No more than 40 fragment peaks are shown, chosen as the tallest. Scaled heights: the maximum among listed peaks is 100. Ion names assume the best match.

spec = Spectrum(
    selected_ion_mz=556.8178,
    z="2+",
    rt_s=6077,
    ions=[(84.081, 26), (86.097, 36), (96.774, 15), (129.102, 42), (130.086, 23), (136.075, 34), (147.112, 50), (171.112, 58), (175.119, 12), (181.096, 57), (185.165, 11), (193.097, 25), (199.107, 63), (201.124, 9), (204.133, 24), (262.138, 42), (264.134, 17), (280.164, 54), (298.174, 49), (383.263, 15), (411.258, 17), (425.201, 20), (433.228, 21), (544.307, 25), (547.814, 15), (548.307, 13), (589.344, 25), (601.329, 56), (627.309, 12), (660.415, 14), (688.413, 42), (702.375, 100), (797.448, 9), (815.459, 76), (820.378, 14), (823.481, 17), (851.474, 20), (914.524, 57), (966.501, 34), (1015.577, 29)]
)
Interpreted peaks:
- y1, 147.112
- y2, 204.133
- y6, 544.307
- y7, 601.329
- y8, 702.375
- y9, 815.459
- y10, 914.524
- y11, 1015.577
- b2, 199.107
- b3, 298.174
- b4, 411.258
- y1-H2O, 129.102
- y1-NH3, 130.086
- y9-H2O, 797.448
- b2-H2O, 181.096
- b3-H2O, 280.164
- a2, 171.112
- a4, 383.263
- precursor-H2O++, 547.814
- precursor-NH3++, 548.307
- int TV, 201.124
- imm. K-NH3, 84.081
- imm. L/I, 86.097
Leading candidate: PTVLTGPSGVGK (0.99)
Chemical formula: C49H85N13O16 | Precursor mass error: -2.4 ppm | Intensity explained: 71% | Neutral mass: 1111.621 Da

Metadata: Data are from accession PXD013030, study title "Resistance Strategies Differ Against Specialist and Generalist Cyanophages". Sample details: organism: Synechococcus; treatment: cyanophage infection. The protein sample was treated with trypsin for digestion. Fragmentation was carried out by HCD, with Q Exactive as the instrument.